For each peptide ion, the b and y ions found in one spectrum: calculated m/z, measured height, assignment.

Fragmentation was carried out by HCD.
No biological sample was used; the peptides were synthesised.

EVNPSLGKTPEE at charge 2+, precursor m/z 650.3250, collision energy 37
148.060 (24) "y1"
229.118 (36) "b2"
277.103 (5) "y2"
343.161 (11) "b3"
374.156 (100) "y3"
475.203 (31) "y4"
479.248 (20) "y9(2+)"
527.246 (4) "b5"
603.298 (8) "y5"
660.320 (47) "y6"
773.404 (23) "y7"
860.436 (22) "y8"
926.494 (3) "b9"
957.489 (34) "y9"
1071.532 (5) "y10"

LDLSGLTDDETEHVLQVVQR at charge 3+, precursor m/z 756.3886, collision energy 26
229.118 (28) "b2"
342.202 (10) "b3"
402.246 (5) "y3"
429.234 (8) "b4"
486.256 (8) "b5"
501.314 (7) "y4"
629.373 (4) "y5"
669.362 (4) "y11(2+)"
726.876 (7) "y12(2+)"
742.457 (10) "y6"
784.389 (14) "y13(2+)"
834.913 (62) "y14(2+)"
841.525 (6) "y7"
891.455 (18) "y15(2+)"
919.966 (69) "y16(2+)"
963.482 (100) "y17(2+)"
978.584 (4) "y8"
1020.024 (31) "y18(2+)"
1077.537 (20) "y19(2+)"

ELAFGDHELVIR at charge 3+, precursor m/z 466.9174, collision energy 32
175.119 (16) "y1"
243.134 (16) "b2"
288.203 (8) "y2"
383.732 (38) "y6(2+)"
387.271 (14) "y3"
441.246 (13) "y7(2+)"
461.239 (9) "b4"
469.756 (58) "y8(2+)"
500.355 (25) "y4"
543.291 (91) "y9(2+)"
578.809 (100) "y10(2+)"
629.398 (36) "y5"
635.351 (3) "y11(2+)"
766.457 (16) "y6"
770.347 (4) "b7"
881.484 (5) "y7"
938.505 (20) "y8"

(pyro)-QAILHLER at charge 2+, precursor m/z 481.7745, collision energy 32
175.119 (28) "y1"
183.076 (2) "b2"
277.656 (80) "y4(2+)"
296.160 (11) "b3"
304.162 (21) "y2"
334.198 (38) "y5(2+)"
390.740 (8) "y6(2+)"
409.245 (2) "b4"
417.246 (67) "y3"
426.259 (2) "y7(2+)"
546.303 (18) "b5"
554.305 (100) "y4"
659.388 (4) "b6"
667.389 (34) "y5"
780.473 (2) "y6"
788.430 (5) "b7"

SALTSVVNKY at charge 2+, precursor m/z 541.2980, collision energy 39
159.076 (100) "b2"
182.081 (13) "y1"
272.160 (34) "b3"
310.176 (68) "y2"
355.198 (12) "y6(2+)"
373.208 (12) "b4"
424.219 (64) "y3"
460.240 (2) "b5"
523.287 (37) "y4"
559.309 (2) "b6"
622.356 (12) "y5"
709.388 (23) "y6"
810.436 (21) "y7"
923.520 (5) "y8"

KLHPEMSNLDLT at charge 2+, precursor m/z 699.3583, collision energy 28
120.066 (13) "y1"
233.150 (17) "y2"
242.186 (7) "b2"
379.245 (39) "b3"
469.232 (11) "b8(2+)"
525.774 (13) "b9(2+)"
583.287 (100) "b10(2+)"
605.341 (4) "b5"
639.829 (32) "b11(2+)"
662.336 (2) "y6"
736.381 (7) "b6"
823.413 (5) "b7"
937.456 (11) "b8"
1019.471 (7) "y9"
1050.540 (14) "b9"
1156.530 (2) "y10"
1165.567 (44) "b10"
1278.651 (4) "b11"

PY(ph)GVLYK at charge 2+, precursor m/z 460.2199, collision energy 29
147.113 (55) "y1"
310.176 (30) "y2"
341.090 (18) "b2"
398.111 (17) "b3"
423.260 (6) "y3"
497.180 (84) "b4"
579.350 (7) "y5"
610.264 (100) "b5"
773.327 (16) "b6"
822.380 (12) "y6"

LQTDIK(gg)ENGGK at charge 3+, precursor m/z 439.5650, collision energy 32
147.113 (19) "y1"
204.134 (15) "y2"
242.150 (60) "b2"
261.156 (37) "y3"
343.198 (6) "b3"
373.693 (11) "y6(2+)"
375.199 (50) "y4"
430.235 (28) "y7(2+)"
458.225 (20) "b4"
487.749 (4) "y8(2+)"
504.241 (100) "y5"
538.273 (10) "y9(2+)"
571.309 (7) "b5"
602.302 (3) "y10(2+)"
746.379 (49) "y6"
859.463 (14) "y7"
974.490 (7) "y8"

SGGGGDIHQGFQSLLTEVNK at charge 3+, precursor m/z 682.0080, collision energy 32
145.061 (79) "b2"
147.113 (19) "y1"
202.082 (26) "b3"
259.104 (9) "b4"
261.156 (63) "y2"
316.125 (5) "b5"
352.203 (1) "y6(2+)"
360.224 (39) "y3"
431.152 (9) "b6"
433.691 (3) "b10(2+)"
489.267 (25) "y4"
571.255 (14) "b12(2+)"
590.314 (98) "y5"
614.771 (14) "b13(2+)"
681.295 (8) "b8"
703.398 (100) "y6"
750.894 (24) "y13(2+)"
807.436 (12) "y14(2+)"
809.354 (7) "b9"
816.483 (26) "y7"
864.949 (6) "y15(2+)"
892.434 (4) "b18(2+)"
893.460 (12) "y16(2+)"
903.515 (60) "y8"
921.971 (16) "y17(2+)"
950.482 (48) "y18(2+)"
978.992 (17) "y19(2+)"
1013.444 (21) "b11"
1031.573 (10) "y9"
1141.502 (8) "b12"
1178.642 (3) "y10"
1228.534 (6) "b13"
1235.663 (19) "y11"
1341.618 (3) "b14"
1363.722 (10) "y12"
1500.781 (4) "y13"

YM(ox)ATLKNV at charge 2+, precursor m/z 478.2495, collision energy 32
118.086 (37) "y1"
232.129 (48) "y2"
311.106 (100) "b2"
360.224 (81) "y3"
362.689 (3) "b6(2+)"
382.143 (34) "b3"
396.718 (20) "y7(2+)"
419.710 (10) "b7(2+)"
473.308 (27) "y4"
483.191 (27) "b4"
574.356 (32) "y5"
596.275 (14) "b5"
645.393 (94) "y6"
724.370 (6) "b6"
792.428 (32) "y7"
838.413 (11) "b7"

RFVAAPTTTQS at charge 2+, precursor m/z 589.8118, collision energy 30
273.163 (2) "b5(2+)"
304.177 (1) "b2"
321.690 (5) "b6(2+)"
335.156 (7) "y3"
372.214 (6) "b7(2+)"
403.245 (7) "b3"
422.737 (3) "b8(2+)"
436.204 (3) "y4"
474.282 (15) "b4"
545.319 (100) "b5"
634.304 (17) "y6"
642.372 (2) "b6"
705.341 (3) "y7"
743.420 (37) "b7"
844.468 (31) "b8"
945.515 (3) "b9"

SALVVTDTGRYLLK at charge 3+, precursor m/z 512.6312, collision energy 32
147.113 (19) "y1"
159.076 (31) "b2"
260.197 (11) "y2"
272.160 (34) "b3"
371.229 (5) "b4"
373.281 (2) "y3"
425.761 (17) "y7(2+)"
483.274 (6) "y8(2+)"
533.798 (44) "y9(2+)"
536.344 (2) "y4"
583.332 (100) "y10(2+)"
632.867 (61) "y11(2+)"
689.409 (29) "y12(2+)"
724.927 (2) "y13(2+)"
749.467 (7) "y6"
850.515 (17) "y7"
965.541 (20) "y8"
1066.589 (37) "y9"
1165.658 (13) "y10"